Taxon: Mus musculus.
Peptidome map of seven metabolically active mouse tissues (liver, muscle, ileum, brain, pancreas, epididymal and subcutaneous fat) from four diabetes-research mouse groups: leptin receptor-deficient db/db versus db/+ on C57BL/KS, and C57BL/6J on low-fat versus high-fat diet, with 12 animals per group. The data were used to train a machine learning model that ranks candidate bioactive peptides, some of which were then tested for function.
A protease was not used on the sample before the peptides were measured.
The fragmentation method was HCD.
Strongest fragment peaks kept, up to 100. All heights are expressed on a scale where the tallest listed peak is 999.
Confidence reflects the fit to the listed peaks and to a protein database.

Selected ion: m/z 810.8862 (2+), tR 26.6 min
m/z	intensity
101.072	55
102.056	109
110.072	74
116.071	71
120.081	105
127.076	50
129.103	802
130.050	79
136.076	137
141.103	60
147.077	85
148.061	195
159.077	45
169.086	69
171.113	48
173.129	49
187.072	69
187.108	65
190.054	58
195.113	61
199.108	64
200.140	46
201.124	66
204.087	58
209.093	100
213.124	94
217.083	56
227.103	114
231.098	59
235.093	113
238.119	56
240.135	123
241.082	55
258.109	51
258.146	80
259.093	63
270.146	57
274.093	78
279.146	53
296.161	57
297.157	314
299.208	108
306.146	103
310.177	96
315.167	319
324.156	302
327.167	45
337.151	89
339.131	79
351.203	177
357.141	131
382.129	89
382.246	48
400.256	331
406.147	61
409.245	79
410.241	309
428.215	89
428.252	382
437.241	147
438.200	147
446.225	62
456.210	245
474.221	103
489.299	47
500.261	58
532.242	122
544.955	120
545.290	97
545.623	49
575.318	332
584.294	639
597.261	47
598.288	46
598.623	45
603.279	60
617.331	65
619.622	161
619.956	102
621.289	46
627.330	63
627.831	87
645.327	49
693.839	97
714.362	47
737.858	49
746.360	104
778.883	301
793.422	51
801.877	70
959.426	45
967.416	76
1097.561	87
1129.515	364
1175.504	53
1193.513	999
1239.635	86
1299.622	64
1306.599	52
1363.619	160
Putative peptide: [Acetyl]-SKGLPEARTDAAM[Oxidation]SE
Certainty: near certain
Other candidates: none found
Molecular formula: C65H109N19O27S; Precursor mass error: +7.2 ppm; Intensity explained: 42%; Protein match: Neuronal-specific septin-3 (Septin3, Q9Z1S5); Protein positions: 2-16; Taxon: Mus musculus
Annotated peaks: 1193.51 = y11; 428.25 = b4; 1129.52 = y11-CH4SO; 400.26 = a4; 315.17 = b3; 297.16 = b3-H2O; 410.24 = b4-H2O; 778.88 = precursor-CH4SO++; 148.06 = y1; 1363.62 = y13; 240.14 = b2-H2O; 235.09 = y2; 102.06 = a1; 299.21 = KGL internal; 746.36 = y14++; 693.84 = b13++; 382.13 = y3; 1097.56 = b10; 1239.64 = b12; 258.15 = b2; 130.05 = b1; 967.42 = y9; 801.88 = precursor-H2O++; 1299.62 = y13-CH4SO; 217.08 = y2-H2O; 1175.50 = y11-H2O; 1306.60 = y12; 258.11 = DAA internal; 597.26 = y11++; 714.36 = y14-CH4SO++